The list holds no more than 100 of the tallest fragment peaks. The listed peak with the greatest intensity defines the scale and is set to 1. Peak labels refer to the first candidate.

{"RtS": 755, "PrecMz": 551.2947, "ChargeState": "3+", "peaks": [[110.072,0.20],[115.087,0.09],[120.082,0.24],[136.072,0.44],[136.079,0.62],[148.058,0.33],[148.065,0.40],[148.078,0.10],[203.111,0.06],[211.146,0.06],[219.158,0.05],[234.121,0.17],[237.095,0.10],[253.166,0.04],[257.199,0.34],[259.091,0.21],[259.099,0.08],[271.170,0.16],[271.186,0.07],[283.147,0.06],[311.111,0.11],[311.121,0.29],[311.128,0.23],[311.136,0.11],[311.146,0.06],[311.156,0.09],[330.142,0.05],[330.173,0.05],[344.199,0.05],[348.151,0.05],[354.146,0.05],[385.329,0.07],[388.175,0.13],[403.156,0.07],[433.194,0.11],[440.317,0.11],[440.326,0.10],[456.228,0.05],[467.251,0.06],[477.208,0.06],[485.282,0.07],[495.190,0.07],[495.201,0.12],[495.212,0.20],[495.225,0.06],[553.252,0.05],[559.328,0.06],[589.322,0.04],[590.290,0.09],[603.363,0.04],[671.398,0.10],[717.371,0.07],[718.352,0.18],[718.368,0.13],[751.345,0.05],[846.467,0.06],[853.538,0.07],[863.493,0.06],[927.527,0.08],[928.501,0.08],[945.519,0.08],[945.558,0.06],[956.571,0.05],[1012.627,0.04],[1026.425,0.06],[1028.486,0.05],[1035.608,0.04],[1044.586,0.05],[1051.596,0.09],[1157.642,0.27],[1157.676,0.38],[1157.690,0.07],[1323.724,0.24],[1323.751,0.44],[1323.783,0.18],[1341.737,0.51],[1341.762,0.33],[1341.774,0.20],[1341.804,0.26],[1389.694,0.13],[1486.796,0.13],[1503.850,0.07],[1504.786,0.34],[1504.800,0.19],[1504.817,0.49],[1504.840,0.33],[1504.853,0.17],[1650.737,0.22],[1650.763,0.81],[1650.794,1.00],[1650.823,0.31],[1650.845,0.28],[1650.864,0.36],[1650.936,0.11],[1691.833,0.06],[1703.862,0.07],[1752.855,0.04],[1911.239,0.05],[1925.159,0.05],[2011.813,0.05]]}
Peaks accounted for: 148.058 y1 +E; 311.121 y2 +Y; 495.212 y4 +PS; 330.173 b3 +NSK; 477.208 b4 +M[Oxidation]; 590.290 b5 +L; 718.352 b6 +Q; 846.467 b7 +K; 945.519 b8 +V; 1044.586 b9 +V; 1157.676 b10 +L; 1341.762 b12 +PS; 1504.817 b13 +Y; 1157.642 y10-H2O; 928.501 b8-NH3; 1323.751 b12-H2O; 1486.796 b13-H2O; 440.326 internal KVVL
Matches:
  NSKM[Oxidation]LQKVVLPSYE, probability 0.99
Modified residues: oxidation on M4 | Chemical formula: C73H122N18O23S | Share of listed intensity explained: 22% | Backbone bonds with an ion: 10 of 13 | Protein: Lysosomal-associated transmembrane protein 5 (LAPTM5, Q13571) | Species: Homo sapiens | Measured neutral mass: 1650.862 Da | Residues whose order the peaks leave open: N1-K3, P11-S12

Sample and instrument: Sample organism: Homo sapiens. Experimental condition: run type: fraction series; strain: IHW09072; material: HLA-homozygous B lymphoblastoid cells; medium: RPMI with 15% fetal bovine serum and sodium pyruvate; extract: HLA-DQ-bound peptides (SPVL3 antibody affinity eluate); fraction: RP-HPLC fraction 22. Keep in mind that nobody digested this sample with a protease before measuring it. Instrument for these spectra: TripleTOF 5600.